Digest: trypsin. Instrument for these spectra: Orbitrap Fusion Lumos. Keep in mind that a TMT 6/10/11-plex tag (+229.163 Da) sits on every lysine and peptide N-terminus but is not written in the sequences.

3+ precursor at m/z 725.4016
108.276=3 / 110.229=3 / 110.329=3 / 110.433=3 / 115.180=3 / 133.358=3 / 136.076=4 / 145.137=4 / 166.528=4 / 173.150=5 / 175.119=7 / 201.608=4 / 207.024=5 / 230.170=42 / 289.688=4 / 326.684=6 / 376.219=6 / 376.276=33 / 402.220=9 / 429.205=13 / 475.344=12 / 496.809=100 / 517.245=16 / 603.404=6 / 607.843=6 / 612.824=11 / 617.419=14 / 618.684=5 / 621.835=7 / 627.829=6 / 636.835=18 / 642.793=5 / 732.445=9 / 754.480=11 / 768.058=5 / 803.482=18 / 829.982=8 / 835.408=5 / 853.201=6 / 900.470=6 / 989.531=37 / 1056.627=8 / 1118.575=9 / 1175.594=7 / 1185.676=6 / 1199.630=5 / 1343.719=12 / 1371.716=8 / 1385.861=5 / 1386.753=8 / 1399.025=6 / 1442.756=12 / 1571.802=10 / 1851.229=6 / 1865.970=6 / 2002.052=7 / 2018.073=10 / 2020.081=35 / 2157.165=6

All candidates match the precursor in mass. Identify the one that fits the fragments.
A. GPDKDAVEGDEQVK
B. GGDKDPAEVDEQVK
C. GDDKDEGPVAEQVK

C, namely GDDKDEGPVAEQVK.

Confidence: 0.99
Explained peaks:
whole tag	230.170
b(5)	989.531
y(1)	376.276
y(5)	803.482
b(3)	517.245
y(2)	475.344
b(10)	1442.756
a(9)	1343.719
b(11)	1571.802
y(4)	732.445
b(2)	402.220
b(6)	1118.575
y(8)	1056.627
b(9)	1371.716
b(7)	1175.594
y(3)	603.404
y(9)	1185.676
b(8)-H2O++	627.829